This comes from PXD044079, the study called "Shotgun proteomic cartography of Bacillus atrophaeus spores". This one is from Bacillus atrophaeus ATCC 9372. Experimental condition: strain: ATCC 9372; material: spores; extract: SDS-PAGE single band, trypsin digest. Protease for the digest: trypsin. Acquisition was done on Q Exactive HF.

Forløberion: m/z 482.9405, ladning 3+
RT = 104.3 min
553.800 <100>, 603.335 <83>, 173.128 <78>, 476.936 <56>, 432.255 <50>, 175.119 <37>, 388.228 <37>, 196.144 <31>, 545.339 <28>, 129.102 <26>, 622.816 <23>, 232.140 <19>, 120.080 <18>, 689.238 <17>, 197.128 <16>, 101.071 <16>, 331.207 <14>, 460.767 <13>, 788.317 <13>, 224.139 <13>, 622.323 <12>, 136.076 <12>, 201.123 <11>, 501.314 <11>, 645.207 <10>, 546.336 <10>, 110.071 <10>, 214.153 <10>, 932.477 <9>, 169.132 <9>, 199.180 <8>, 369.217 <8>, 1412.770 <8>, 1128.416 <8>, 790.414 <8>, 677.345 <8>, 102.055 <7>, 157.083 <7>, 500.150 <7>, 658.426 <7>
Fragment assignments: y1 (175.119), y7(2+) (460.767), y9(2+) (553.800), y10(2+) (603.335), y5-NH3 (677.345), y6-NH3 (790.414), b2-H2O (224.139), a1 (101.071), a2 (214.153), precursor-H2O(3+) (476.936), int(LS-CO) (173.128), int(LS) (201.123), E immonium (102.055), F immonium (120.080)
Peptide: QLVGEILSRFER
Assignment confidence: fairly high
Calculated mass: 1445.7991 Da
Backbone bonds with an ion: 4 of 11
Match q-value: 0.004